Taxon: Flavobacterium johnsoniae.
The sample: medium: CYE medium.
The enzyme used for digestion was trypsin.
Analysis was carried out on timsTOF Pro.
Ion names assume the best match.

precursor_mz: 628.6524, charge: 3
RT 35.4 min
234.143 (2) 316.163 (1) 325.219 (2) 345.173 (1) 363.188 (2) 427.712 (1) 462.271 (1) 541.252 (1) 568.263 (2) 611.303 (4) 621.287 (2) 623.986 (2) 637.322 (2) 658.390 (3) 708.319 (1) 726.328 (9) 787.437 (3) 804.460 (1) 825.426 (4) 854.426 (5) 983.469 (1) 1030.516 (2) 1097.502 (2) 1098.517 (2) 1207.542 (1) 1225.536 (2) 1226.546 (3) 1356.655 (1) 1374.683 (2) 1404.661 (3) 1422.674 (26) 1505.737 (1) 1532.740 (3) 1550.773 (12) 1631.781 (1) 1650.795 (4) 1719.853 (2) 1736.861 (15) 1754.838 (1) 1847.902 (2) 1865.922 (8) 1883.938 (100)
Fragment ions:
234.143: y2 +SK
363.188: y3 +E
611.303: y5 +TF
726.328: y6 +D
854.426: y7 +K
427.712: y7²⁺
983.469: y8 +E
1097.502: y9 +N
1226.546: y10 +E
1422.674: y12 +PV
1550.773: y13 +K
825.426: y14²⁺ +V
1736.861: y15 +S
462.271: b4
658.390: b6 +PV
787.437: b7 +E
1030.516: b9 +NE
637.322: b11²⁺ +KD
1374.683: b12 +T
1650.795: b14 +FE
345.173: y3-H2O
708.319: y6-H2O
1404.661: y12-H2O
1532.740: y13-H2O
316.163: b3-H2O
1356.655: b12-H2O
1883.938: prec
Putative peptide: FSVKPVENEKDTFESK (secure)
Modifications: none | Calculated monoisotopic mass: 1882.9313 Da | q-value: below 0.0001 | Source protein: Peptidase M1 membrane alanine aminopeptidase domain-containing protein (SAMN05444388_104142, A0A1M5MDU4) | Organism: Flavobacterium johnsoniae | Neutral mass: 1882.935 Da